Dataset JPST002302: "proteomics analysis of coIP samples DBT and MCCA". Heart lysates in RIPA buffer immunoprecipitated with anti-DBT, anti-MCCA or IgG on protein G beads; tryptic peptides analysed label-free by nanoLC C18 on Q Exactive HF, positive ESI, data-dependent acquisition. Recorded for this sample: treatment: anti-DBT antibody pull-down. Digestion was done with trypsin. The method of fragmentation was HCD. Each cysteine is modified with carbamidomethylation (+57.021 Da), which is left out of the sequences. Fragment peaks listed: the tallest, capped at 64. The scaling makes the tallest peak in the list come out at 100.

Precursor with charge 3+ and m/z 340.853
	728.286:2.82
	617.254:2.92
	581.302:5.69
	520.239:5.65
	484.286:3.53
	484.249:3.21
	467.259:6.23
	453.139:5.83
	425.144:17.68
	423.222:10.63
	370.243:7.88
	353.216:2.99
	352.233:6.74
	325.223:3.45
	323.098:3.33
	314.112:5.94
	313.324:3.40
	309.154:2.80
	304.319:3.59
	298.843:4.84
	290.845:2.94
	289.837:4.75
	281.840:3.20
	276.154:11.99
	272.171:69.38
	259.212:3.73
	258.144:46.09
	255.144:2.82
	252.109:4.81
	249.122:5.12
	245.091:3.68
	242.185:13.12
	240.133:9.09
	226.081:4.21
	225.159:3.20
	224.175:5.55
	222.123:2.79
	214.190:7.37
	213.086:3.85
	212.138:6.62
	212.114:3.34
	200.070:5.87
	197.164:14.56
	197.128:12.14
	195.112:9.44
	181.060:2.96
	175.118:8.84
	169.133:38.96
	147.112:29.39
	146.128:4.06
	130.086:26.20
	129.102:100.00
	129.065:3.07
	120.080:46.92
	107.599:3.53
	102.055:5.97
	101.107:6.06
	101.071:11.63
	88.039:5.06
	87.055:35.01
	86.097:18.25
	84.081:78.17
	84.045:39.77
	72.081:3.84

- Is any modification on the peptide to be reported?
  No reportable modification.

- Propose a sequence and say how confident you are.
  KIQNNFEK
Confidence: 99%

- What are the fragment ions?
  84.045: E-18 immonium, 84.081: K-17 immonium, 86.097: L/I immonium, 87.055: N immonium, 101.071: Q immonium, 101.107: a1, 102.055: E immonium, 120.080: F immonium, 129.102: y1-18, 130.086: y1-17, 147.112: y1, 212.114: y3^2, 214.190: a2, 224.175: b2-18, 225.159: b2-17, 242.185: b2, 258.144: y2-18, 276.154: y2, 352.233: b3-18, 353.216: b3-17, 370.243: b3, 423.222: y3, 467.259: b4-17, 484.286: b4, 520.239: y4-17, 581.302: b5-17

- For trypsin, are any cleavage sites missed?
  1; cleavage was missed after K1.

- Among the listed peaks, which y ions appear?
  y1, y2 and y3.

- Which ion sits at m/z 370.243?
  The ion b3 accounts for m/z 370.243: the first 3 residues (KIQ), charge 1+.